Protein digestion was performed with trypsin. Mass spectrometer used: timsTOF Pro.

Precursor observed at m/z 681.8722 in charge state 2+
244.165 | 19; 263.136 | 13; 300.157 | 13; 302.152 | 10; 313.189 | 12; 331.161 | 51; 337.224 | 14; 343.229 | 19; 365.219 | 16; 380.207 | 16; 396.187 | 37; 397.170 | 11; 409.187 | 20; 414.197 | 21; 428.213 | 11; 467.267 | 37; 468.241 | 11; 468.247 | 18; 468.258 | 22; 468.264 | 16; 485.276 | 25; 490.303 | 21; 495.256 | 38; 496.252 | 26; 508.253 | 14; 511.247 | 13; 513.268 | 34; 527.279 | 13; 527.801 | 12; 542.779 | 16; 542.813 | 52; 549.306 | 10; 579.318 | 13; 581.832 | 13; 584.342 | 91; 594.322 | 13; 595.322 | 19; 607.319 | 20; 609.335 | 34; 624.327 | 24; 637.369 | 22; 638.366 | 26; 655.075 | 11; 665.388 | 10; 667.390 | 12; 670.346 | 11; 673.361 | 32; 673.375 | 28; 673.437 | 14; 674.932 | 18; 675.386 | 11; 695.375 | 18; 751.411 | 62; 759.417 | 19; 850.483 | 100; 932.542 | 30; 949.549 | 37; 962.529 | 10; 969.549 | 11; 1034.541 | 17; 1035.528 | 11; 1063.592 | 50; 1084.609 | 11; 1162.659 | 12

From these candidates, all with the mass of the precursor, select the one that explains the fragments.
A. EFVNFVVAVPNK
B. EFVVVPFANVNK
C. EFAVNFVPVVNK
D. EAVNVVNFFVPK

D
A count of matched b and y ions gives 0 for A, 0 for B, 0 for C and 13 for D.

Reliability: 0.99
Interpreted peaks:
244.165,y2
300.157,b3
313.189,internal-VNV
343.229,y3
396.187,b4-H2O
397.170,b4-NH3
409.187,internal-NFF
414.197,b4
490.303,y4
495.256,b5-H2O
508.253,internal-VNFF
513.268,b5
581.832,y10^2
594.322,b6-H2O
637.369,y5
673.361,prec-NH3^2
751.411,y6
850.483,y7
949.549,y8
1063.592,y9
1162.659,y10